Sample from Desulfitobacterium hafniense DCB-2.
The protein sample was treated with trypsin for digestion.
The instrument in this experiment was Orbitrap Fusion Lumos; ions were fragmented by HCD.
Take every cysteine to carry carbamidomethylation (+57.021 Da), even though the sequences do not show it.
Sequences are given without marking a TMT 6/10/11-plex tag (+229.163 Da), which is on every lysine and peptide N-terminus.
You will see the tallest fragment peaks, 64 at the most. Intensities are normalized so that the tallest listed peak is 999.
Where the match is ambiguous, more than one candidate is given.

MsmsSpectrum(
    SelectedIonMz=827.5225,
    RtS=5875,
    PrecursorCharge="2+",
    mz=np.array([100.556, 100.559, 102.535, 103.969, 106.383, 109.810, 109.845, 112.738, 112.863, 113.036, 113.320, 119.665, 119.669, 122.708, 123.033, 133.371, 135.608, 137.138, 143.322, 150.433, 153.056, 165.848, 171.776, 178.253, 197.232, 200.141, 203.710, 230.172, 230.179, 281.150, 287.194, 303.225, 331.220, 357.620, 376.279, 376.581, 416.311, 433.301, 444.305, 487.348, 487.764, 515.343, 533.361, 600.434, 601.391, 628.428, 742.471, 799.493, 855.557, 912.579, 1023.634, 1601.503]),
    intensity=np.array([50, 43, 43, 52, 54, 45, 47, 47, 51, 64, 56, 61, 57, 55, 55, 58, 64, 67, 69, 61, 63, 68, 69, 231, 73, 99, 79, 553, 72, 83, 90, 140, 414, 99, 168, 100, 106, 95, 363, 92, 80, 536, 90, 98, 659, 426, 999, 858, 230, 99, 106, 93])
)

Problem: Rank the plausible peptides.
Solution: TIALNIPTPAGK
Confidence: confident, 99%
Other possibilities: none found

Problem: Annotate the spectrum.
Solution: b(5) at 742.471, y(6) at 799.493, y(4) at 601.391, intact tag at 230.172, b(3) at 515.343, b(4) at 628.428, b(1) at 331.220, b(2) at 444.305, b(6) at 855.557, y(1) at 376.279, a(1) at 303.225, a(2) at 416.311, y(7) at 912.579, a(4) at 600.434, y(2) at 433.301, a(3) at 487.348

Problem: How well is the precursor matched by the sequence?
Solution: The calculated value is m/z 827.5188, and the resulting error is +4.4 ppm.

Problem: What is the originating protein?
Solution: L-carnitine dehydratase/bile acid-inducible protein F (Dhaf_4597, B8FXJ7), residues 70 to 81.